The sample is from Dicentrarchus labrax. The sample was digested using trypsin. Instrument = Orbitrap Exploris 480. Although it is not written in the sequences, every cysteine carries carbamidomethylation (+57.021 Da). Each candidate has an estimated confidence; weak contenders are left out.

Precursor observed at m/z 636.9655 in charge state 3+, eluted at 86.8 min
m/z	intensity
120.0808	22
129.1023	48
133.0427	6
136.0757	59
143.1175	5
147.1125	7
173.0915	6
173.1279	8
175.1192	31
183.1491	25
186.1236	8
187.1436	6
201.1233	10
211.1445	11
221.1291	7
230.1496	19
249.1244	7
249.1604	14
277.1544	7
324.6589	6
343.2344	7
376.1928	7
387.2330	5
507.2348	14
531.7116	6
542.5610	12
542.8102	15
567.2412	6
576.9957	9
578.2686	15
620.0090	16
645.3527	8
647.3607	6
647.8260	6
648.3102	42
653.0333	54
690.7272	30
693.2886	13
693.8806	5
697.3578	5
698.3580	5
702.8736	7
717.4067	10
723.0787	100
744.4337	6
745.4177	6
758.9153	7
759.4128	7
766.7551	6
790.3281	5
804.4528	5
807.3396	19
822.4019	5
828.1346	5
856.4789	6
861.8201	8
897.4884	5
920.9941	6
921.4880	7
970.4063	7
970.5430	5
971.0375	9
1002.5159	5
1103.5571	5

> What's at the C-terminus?
That is arginine (R).

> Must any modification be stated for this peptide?
No modifications to list.

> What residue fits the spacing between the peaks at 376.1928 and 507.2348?
The interval measures 131.0420 and matches methionine (M), residue mass 131.0405.

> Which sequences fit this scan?
LYTFVTDVYNDAMNSR, very strong

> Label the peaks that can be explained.
120.0808 imm. F, 136.0757 imm. Y, 175.1192 y1, 249.1604 a2, 277.1544 b2, 376.1928 y3, 507.2348 y4, 578.2686 y5, 693.2886 y6, 807.3396 y7, 822.4019 b7-H2O, 970.4063 y8

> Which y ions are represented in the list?
y1, y3, y4, y5, y6, y7 and y8.

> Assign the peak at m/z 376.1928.
Assignment for m/z 376.1928: y3, i.e. the last 3 residues (NSR), charge 1+.